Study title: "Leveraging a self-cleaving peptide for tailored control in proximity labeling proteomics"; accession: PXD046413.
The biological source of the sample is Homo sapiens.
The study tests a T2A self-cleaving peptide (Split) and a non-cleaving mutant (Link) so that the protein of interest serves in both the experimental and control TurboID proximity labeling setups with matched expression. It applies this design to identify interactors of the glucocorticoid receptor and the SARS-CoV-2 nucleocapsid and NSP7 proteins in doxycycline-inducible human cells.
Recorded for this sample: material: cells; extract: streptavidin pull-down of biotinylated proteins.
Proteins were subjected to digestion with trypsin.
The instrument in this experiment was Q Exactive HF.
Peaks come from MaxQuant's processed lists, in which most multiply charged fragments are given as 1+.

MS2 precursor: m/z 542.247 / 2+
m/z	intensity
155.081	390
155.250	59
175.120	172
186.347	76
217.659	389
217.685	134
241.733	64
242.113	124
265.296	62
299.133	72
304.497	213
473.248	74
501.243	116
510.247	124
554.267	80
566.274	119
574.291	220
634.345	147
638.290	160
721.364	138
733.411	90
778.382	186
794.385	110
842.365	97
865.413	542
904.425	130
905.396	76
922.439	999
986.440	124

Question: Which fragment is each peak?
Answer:
| m/z | ion |
|---|---|
| 175.12 | y1 |
| 638.29 | y5 |
| 986.44 | y9 |
| 155.08 | b2 |
| 242.11 | b3 |
| 299.13 | b4 |
| 473.25 | y4-CH4SO |
| 574.29 | y5-CH4SO |
| 721.36 | y6-CH4SO |
| 778.38 | y7-CH4SO |
| 865.41 | y8-CH4SO |
| 922.44 | y9-CH4SO |
| 510.25 | parent-CH4SO++ |

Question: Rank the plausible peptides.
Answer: PGSGFTNTM[Oxidation]R (confidence 0.99)

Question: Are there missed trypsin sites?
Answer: The peptide contains none.